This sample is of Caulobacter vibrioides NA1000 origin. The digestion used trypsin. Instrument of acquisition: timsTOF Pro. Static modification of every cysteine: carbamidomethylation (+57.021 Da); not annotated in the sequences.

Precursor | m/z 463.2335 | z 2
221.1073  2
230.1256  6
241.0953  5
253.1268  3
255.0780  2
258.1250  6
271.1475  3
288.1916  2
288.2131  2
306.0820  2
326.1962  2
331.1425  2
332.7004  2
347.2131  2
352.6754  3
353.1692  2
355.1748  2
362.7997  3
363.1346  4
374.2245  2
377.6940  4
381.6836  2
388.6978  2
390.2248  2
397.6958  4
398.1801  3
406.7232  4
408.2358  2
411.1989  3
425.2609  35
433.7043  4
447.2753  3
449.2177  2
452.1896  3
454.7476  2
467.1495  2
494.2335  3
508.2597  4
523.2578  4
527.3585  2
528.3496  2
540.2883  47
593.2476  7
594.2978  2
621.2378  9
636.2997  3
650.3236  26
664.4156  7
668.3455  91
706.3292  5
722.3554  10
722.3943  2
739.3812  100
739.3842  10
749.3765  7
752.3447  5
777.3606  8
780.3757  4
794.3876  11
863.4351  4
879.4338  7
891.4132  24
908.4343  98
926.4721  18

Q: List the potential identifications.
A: WAQDHLR
Confidence: 95%

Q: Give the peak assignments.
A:
425.2609 → y3 +HLR
540.2883 → y4 +D
668.3455 → y5 +Q
739.3842 → y6 +A
258.1250 → b2 +WA
408.2358 → y3-NH3
523.2578 → y4-NH3
722.3554 → y6-NH3
621.2378 → b5-NH3
230.1256 → a2
452.1896 → internal-AQDH
494.2335 → internal-QDHL